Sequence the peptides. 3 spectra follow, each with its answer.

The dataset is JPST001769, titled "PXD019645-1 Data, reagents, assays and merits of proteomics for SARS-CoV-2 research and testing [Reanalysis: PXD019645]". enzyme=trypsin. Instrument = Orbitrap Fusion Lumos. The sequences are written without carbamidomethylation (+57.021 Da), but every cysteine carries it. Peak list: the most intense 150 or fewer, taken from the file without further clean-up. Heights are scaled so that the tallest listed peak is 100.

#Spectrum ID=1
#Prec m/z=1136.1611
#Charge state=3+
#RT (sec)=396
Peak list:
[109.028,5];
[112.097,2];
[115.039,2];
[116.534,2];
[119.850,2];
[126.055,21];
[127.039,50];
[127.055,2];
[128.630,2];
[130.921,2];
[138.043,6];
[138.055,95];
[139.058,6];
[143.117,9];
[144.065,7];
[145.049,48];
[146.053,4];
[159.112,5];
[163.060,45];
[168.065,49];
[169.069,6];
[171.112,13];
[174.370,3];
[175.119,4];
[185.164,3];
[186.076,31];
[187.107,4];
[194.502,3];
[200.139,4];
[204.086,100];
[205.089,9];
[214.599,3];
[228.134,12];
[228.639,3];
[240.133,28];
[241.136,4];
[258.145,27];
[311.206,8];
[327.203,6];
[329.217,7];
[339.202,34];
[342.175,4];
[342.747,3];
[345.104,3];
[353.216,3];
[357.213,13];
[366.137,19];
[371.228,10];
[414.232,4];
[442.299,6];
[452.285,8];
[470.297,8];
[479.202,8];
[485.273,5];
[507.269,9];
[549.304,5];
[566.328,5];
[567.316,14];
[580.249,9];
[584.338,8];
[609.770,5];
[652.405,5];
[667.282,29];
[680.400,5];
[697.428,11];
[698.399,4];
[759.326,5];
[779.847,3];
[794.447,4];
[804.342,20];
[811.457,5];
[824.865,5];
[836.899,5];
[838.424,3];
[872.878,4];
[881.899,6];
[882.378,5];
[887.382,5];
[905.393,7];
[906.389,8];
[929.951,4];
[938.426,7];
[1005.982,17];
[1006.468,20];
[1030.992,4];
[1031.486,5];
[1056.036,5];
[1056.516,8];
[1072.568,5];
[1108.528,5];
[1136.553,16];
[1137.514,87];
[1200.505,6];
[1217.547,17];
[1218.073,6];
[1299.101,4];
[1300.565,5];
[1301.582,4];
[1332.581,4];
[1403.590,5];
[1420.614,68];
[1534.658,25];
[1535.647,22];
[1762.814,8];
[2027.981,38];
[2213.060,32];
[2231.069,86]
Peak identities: 175.119 y1 | 479.202 y4 | 580.249 y5 | 667.282 y6 | 804.342 y7 | 905.393 y8 | 779.847 y14 2+ | 171.112 b2 | 258.145 b3 | 357.213 b4 | 470.297 b5 | 584.338 b6 | 697.428 b7 | 811.457 b8 | 887.382 y8-H2O | 1200.505 y11-NH3 | 240.133 b3-H2O | 339.202 b4-H2O | 452.285 b5-H2O | 566.328 b6-H2O | 567.316 b6-NH3 | 680.400 b7-NH3 | 794.447 b8-NH3 | 838.424 b17-H2O 2+ | 143.117 a2 | 329.217 a4 | 442.299 a5 | 138.055 HexNAc fragment | 144.065 HexNAc fragment | 168.065 HexNAc-2H2O | 186.076 HexNAc-H2O | 204.086 HexNAc | 366.137 HexHexNAc | 2027.981 Y0 | 2231.069 Y1 | 159.112 internal-SV-CO | 187.107 internal-SV | 200.139 internal-IN-CO | 228.134 internal-IN | 327.203 internal-VIN | 342.175 internal-NIN | 371.228 internal-ASVI | 414.232 internal-SVIN | 139.058 HexNAc fragment isotope | 169.069 HexNAc-2H2O isotope | 205.089 HexNAc isotope | 241.136 b3-H2O isotope | 906.389 y8 isotope
Candidate sequences:
- VASVININPN(HexNAc2Hex6)TTHSTGSCR - 0.90

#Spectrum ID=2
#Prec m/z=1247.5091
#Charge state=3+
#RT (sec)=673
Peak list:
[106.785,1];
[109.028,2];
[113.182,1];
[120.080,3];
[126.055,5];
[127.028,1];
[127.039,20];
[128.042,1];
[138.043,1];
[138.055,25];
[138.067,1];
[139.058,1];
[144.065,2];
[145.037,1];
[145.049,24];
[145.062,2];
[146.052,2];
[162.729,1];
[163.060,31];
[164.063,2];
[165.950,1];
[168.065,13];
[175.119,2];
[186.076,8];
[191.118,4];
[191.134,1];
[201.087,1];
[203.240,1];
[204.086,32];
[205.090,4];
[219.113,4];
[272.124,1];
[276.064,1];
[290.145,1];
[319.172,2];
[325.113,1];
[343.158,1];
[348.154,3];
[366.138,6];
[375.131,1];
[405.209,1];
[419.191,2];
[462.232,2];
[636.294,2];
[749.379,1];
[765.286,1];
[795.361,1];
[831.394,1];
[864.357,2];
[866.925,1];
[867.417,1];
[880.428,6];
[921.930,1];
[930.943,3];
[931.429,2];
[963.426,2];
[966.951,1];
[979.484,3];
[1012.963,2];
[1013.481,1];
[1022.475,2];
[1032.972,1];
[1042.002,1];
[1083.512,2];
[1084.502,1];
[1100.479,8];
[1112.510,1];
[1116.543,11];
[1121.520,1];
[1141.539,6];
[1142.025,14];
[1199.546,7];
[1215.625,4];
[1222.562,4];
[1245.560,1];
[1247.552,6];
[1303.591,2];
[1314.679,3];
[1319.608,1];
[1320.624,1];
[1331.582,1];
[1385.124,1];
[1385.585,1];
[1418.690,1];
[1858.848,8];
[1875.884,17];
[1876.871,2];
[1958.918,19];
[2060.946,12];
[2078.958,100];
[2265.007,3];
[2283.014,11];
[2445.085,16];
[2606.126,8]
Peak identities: 175.119 y1 | 319.172 y3 | 219.113 b2 | 348.154 b3 | 419.191 b4 | 765.286 b7 | 864.357 b8 | 963.426 b9 | 1100.479 b10 | 1199.546 b11 | 191.118 a2 | 138.055 HexNAc fragment | 144.065 HexNAc fragment | 168.065 HexNAc-2H2O | 186.076 HexNAc-H2O | 204.086 HexNAc | 366.138 HexHexNAc | 1222.562 Y3 2+ | 1875.884 Y0 | 2078.958 Y1 | 2606.126 Y4 | 145.062 internal-GS | 201.087 internal-AE | 272.124 internal-AEA | 276.064 internal-CD | 375.131 internal-CDV | 120.080 imm(F) | 139.058 HexNAc fragment isotope | 205.090 HexNAc isotope | 1876.871 Y0 isotope
Candidate sequences:
- FAEAACDVVHVMLN(HexNAc2Hex9)GSR - 0.90

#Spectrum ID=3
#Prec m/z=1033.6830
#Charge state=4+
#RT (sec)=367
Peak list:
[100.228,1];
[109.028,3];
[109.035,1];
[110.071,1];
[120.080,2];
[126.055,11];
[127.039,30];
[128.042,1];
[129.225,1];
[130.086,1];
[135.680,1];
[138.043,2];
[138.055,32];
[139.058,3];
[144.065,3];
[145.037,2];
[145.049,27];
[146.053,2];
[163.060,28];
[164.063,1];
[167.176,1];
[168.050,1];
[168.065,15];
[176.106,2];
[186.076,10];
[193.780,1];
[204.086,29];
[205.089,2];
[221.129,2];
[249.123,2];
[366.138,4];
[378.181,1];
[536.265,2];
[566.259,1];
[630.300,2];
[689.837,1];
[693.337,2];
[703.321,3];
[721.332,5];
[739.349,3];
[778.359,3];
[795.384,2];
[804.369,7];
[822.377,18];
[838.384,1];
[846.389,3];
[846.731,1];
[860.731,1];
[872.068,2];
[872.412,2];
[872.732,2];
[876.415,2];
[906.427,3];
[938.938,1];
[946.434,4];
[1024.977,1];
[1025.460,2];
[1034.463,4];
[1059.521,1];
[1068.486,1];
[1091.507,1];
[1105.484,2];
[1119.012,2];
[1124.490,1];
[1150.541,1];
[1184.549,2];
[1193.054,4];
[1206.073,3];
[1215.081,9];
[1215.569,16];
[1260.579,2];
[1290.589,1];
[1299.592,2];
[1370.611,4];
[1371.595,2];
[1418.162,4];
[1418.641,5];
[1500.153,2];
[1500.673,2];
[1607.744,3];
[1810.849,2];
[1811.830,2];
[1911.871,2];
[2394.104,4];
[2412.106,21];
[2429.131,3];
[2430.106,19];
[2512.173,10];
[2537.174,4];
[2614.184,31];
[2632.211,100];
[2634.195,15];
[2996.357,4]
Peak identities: 536.265 y5 | 946.434 y8 | 1059.521 y9 | 1607.744 y14 | 804.369 y14 2+ | 249.123 b2 | 721.332 b6 | 822.377 b7 | 1105.484 b10 | 1370.611 b12 | 1091.507 b19 2+ | 795.384 y14-H2O 2+ | 846.389 y15-NH3 2+ | 378.181 b3-H2O | 566.259 b5-H2O | 703.321 b6-H2O | 938.938 b16-NH3 2+ | 221.129 a2 | 693.337 a6 | 138.055 HexNAc fragment | 144.065 HexNAc fragment | 168.065 HexNAc-2H2O | 186.076 HexNAc-H2O | 204.086 HexNAc | 366.138 HexHexNAc | 1215.081 Y0 2+ | 1418.162 Y2 2+ | 2429.131 Y0 | 2632.211 Y1 | 110.071 imm(H) | 120.080 imm(F) | 139.058 HexNAc fragment isotope | 205.089 HexNAc isotope
Candidate sequences:
- FTFTSHTPGEHQICLHSN(HexNAc2Hex8)STK - 0.90